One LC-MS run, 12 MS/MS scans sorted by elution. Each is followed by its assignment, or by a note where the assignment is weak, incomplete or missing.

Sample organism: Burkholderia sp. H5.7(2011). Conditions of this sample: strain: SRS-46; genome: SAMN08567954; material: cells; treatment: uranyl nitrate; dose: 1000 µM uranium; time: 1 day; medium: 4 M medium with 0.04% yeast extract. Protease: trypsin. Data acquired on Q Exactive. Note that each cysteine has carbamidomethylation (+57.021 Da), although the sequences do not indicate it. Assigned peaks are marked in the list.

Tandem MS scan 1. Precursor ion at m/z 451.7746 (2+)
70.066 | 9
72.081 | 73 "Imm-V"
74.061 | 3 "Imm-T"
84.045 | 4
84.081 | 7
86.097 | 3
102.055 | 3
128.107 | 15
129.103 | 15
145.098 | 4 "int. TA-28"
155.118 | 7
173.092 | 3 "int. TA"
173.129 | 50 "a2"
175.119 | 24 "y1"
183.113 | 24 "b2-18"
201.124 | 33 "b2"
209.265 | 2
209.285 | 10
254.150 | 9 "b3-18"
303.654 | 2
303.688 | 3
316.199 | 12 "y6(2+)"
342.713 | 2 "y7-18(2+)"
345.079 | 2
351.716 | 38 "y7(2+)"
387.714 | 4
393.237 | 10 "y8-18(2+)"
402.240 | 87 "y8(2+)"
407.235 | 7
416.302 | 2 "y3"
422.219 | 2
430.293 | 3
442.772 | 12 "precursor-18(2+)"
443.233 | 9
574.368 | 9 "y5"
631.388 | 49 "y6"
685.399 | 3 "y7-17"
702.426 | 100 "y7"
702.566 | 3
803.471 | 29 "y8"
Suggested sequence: VTAGGTVK[+14.0157]R (0.85); or something unlisted (0.15)
Error: +0.1 ppm
Share of listed intensity explained: 84%
Cleavages seen: 6 of 8
Precursor neutral mass: 901.535 Da
Order taken from the database: G5-T6, V7-K8

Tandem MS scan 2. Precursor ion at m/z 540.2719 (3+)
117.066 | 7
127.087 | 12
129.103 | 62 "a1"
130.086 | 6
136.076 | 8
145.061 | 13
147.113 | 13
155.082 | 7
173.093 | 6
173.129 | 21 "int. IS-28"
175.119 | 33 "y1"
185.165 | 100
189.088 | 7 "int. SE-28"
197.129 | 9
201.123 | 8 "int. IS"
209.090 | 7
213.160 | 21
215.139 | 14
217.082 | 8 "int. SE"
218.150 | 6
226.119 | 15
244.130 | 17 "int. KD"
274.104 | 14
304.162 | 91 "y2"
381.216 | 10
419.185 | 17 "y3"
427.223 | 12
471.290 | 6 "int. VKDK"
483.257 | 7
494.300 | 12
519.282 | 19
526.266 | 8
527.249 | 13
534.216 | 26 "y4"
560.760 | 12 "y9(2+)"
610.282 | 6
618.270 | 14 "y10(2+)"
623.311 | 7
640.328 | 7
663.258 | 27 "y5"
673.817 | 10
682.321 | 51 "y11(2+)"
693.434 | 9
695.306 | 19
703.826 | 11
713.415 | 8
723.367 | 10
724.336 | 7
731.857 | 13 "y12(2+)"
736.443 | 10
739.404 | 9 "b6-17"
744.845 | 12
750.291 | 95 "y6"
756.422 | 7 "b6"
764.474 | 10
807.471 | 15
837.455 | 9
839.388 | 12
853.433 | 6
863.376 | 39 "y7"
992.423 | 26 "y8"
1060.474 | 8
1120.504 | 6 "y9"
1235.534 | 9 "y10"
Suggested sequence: [+43.0058]-LVKDKEISEDDER (0.55); or LVK[+43.0058]DKEISEDDER (0.35)
Positional isomers that this scan does not fully resolve.
Precursor neutral mass: 1617.794 Da

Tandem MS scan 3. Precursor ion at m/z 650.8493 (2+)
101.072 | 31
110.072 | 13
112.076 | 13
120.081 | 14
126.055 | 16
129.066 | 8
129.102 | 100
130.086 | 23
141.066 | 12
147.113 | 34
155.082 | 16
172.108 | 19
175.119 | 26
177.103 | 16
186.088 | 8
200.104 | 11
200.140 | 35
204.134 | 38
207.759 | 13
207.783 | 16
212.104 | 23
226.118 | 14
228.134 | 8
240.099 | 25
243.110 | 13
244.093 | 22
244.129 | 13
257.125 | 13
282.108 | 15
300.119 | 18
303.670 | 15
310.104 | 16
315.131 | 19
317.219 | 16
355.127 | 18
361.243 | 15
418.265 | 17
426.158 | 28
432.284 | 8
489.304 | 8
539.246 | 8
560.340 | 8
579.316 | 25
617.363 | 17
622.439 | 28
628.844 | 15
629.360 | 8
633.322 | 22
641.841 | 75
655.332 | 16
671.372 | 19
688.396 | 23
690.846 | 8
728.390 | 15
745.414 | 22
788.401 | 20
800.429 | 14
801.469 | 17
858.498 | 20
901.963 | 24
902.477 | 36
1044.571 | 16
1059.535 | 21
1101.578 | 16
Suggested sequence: no reliable match
Precursor neutral mass: 1299.684 Da

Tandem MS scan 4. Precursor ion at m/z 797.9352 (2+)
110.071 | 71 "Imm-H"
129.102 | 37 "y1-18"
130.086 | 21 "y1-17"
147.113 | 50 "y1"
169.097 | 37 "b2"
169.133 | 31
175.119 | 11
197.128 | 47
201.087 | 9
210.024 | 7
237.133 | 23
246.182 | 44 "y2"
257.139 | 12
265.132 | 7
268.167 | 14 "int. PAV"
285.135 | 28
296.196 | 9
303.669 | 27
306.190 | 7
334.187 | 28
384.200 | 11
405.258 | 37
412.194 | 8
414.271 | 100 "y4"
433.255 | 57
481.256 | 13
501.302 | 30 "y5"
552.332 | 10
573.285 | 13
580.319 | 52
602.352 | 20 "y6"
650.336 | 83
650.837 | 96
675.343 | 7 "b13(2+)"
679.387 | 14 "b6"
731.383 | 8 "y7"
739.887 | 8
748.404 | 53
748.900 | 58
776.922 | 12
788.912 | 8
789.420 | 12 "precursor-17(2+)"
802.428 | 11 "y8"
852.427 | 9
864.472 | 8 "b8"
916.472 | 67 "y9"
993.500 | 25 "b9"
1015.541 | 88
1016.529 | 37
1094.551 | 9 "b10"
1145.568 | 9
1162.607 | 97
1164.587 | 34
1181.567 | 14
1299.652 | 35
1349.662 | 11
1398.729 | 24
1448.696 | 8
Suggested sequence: APLHFLNAETSPAVK (0.75); or something unlisted (0.25)
Precursor neutral mass: 1593.856 Da

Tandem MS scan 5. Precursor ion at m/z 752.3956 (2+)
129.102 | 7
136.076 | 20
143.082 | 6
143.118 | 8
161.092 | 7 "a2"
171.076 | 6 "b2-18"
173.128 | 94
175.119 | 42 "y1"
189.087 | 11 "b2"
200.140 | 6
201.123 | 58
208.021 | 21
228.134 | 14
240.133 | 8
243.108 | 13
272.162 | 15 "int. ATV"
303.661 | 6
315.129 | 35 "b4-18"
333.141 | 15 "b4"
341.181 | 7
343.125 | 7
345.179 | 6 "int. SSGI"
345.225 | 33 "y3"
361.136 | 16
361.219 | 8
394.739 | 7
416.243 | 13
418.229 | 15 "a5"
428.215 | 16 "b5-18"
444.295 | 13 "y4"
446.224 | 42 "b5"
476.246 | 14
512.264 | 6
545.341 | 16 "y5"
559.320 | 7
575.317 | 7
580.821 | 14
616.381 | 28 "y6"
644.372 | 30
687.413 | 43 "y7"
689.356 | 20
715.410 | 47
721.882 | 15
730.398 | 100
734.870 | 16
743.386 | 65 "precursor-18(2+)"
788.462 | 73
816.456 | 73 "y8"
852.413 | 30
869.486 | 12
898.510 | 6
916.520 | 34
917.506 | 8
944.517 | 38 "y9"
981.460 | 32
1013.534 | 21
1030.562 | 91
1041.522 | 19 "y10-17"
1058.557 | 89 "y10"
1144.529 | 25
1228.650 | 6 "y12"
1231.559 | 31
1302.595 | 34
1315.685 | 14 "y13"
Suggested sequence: TSSGINQT[+27.9949]AATVGLR (0.60); or TSS[+27.9949]GINQTAATVGLR (0.05); or something unlisted (0.35)
Positional isomers that this scan does not fully resolve.
Precursor neutral mass: 1502.777 Da

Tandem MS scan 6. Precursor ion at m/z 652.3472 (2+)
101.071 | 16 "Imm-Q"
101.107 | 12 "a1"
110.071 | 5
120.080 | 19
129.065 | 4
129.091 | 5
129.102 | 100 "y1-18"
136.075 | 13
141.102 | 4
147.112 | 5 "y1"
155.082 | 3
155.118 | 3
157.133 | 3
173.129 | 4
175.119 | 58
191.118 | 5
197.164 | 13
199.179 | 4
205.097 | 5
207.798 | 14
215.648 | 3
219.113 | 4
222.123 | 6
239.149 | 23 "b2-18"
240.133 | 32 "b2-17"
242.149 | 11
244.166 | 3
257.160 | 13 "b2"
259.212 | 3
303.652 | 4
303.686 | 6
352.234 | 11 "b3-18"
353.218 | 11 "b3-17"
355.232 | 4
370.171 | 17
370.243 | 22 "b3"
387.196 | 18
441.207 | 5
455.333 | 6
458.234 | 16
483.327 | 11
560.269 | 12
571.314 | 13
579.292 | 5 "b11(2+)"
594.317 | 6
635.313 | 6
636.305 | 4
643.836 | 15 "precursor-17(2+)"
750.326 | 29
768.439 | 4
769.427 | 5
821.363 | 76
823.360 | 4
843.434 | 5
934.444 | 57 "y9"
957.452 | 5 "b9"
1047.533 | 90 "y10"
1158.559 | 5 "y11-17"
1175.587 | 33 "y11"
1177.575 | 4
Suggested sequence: KQLSGDQ[+0.9840]QASLK (0.40); or KQLSGDQQ[+0.9840]ASLK (0.40); or something unlisted (0.20)
Positional isomers that this scan does not fully resolve.
Precursor neutral mass: 1302.680 Da

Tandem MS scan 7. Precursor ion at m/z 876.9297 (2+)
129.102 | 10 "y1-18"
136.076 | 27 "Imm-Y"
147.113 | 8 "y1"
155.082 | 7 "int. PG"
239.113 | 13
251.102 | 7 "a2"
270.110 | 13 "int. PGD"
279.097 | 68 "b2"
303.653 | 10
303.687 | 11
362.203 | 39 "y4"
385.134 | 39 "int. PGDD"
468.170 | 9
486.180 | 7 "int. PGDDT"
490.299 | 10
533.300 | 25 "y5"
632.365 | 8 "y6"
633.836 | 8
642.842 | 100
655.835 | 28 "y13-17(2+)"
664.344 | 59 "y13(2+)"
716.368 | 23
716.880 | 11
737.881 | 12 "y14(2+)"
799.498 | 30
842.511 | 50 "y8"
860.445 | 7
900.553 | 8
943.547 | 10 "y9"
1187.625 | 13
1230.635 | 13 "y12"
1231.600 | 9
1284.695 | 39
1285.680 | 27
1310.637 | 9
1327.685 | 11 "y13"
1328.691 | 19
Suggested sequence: YDFPGDDTPIVK[+43.0058]GSAK (0.90)
Error: +4.7 ppm
Share of listed intensity explained: 55%
Cleavages seen: 9 of 15
Precursor neutral mass: 1751.845 Da
Order taken from the database: Y1-D2, G5-D7, P9-I10, G13-A15

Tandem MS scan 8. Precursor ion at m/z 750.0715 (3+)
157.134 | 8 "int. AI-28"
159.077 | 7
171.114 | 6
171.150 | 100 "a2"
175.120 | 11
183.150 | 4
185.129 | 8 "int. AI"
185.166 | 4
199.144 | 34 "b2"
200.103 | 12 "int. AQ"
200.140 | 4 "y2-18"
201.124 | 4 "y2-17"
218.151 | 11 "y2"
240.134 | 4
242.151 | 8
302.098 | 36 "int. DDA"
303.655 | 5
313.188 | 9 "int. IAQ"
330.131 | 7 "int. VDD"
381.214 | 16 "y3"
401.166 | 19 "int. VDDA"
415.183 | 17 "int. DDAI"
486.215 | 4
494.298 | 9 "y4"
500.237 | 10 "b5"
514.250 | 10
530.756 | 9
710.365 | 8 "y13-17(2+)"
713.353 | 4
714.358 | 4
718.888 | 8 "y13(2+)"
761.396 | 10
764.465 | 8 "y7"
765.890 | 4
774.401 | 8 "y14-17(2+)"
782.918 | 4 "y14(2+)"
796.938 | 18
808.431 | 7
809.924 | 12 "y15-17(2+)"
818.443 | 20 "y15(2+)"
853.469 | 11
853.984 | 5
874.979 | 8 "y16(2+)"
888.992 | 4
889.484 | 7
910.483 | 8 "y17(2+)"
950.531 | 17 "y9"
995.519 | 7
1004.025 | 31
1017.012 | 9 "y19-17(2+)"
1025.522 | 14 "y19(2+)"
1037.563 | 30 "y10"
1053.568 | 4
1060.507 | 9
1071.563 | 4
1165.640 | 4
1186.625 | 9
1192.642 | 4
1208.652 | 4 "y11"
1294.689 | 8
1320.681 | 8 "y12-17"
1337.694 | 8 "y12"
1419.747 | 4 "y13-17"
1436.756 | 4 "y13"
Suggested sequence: VVDDAIAQVEK[+43.0058]SGEAAKIYAK (0.90)
Error: +8.0 ppm
Share of listed intensity explained: 68%
Cleavages seen: 14 of 20
Precursor neutral mass: 2247.193 Da
Order taken from the database: G13-E14, A15-K17, A20-K21

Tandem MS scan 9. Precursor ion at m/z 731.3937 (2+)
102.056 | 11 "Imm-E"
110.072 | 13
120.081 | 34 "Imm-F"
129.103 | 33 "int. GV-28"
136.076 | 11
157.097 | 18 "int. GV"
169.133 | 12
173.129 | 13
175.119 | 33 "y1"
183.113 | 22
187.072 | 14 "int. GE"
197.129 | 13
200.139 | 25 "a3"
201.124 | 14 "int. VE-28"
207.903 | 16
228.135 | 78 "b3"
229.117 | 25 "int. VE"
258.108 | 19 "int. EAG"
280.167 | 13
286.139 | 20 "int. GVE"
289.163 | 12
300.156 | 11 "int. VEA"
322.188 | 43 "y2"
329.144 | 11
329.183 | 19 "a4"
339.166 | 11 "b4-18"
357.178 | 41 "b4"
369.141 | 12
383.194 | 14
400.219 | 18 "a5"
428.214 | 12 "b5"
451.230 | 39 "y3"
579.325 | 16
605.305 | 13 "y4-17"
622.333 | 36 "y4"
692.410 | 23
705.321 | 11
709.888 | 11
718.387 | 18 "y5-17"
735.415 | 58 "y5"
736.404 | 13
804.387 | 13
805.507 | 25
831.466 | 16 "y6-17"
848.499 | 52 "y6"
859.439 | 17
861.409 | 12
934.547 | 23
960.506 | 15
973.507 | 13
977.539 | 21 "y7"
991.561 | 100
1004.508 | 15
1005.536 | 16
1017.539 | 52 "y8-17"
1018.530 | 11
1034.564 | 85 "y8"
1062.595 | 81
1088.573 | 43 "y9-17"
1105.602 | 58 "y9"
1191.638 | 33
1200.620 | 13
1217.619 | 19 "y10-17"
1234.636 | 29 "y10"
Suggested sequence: AGVEAGEILK[+43.0058]EFR (0.90)
Error: +7.2 ppm
Share of listed intensity explained: 62%
Cleavages seen: 10 of 12
Precursor neutral mass: 1460.773 Da
Order taken from the database: A1-V3

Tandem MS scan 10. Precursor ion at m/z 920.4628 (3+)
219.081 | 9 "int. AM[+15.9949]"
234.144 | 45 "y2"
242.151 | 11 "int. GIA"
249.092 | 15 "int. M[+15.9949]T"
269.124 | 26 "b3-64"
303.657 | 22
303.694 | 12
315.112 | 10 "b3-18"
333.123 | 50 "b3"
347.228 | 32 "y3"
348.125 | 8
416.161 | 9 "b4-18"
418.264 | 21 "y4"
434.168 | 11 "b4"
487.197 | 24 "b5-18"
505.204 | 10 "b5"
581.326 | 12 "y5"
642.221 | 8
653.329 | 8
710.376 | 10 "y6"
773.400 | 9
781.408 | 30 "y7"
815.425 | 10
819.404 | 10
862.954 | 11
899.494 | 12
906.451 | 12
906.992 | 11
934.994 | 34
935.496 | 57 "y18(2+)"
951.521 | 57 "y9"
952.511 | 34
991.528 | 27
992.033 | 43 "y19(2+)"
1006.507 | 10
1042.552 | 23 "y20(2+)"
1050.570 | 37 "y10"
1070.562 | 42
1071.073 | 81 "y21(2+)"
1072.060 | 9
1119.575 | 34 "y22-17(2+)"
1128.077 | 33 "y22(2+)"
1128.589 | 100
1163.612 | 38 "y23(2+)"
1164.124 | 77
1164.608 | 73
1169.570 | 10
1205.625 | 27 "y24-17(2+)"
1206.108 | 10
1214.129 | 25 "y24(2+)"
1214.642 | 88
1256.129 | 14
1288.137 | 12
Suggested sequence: NAM[+15.9949]TANGTLASGN[+0.9840]RYAVVGIAEYALSK (0.65); or NAM[+15.9949]TAN[+0.9840]GTLASGNRYAVVGIAEYALSK (0.25); or something unlisted (0.10)
Positional isomers that this scan does not fully resolve.
Precursor neutral mass: 2758.367 Da

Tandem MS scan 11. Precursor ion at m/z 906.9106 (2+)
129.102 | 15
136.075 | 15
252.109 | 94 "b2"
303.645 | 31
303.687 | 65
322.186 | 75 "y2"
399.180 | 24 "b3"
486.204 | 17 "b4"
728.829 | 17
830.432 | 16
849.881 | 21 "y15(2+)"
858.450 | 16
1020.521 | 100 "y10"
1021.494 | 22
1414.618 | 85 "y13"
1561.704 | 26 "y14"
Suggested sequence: [+43.0058]-AHFSCFPGASALSDFR (0.40); or something unlisted (0.60)
Precursor neutral mass: 1811.807 Da

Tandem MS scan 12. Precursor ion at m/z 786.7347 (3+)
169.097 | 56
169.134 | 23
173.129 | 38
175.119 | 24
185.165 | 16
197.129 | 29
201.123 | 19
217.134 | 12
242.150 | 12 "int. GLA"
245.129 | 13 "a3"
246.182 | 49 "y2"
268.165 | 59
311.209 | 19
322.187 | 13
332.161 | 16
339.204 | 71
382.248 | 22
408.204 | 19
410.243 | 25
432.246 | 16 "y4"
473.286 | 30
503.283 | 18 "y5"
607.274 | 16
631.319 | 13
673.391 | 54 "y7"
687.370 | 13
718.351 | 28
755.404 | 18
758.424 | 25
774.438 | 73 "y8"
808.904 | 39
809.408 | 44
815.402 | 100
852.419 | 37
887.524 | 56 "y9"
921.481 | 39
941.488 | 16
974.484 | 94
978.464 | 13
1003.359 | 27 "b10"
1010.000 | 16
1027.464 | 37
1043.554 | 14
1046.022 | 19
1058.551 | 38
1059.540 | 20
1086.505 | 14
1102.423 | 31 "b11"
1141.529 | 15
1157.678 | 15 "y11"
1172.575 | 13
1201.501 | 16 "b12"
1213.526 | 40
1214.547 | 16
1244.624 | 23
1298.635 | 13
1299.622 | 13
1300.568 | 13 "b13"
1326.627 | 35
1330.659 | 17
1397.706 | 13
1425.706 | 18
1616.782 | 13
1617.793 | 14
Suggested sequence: SGQGEGDDEQVVVK[+43.0058]LTGLAADVK (0.90)
Error: +4.8 ppm
Share of listed intensity explained: 22%
Cleavages seen: 10 of 22
Precursor neutral mass: 2357.182 Da
Order taken from the database: S1-Q10, G17-L18, A20-D21, V22-K23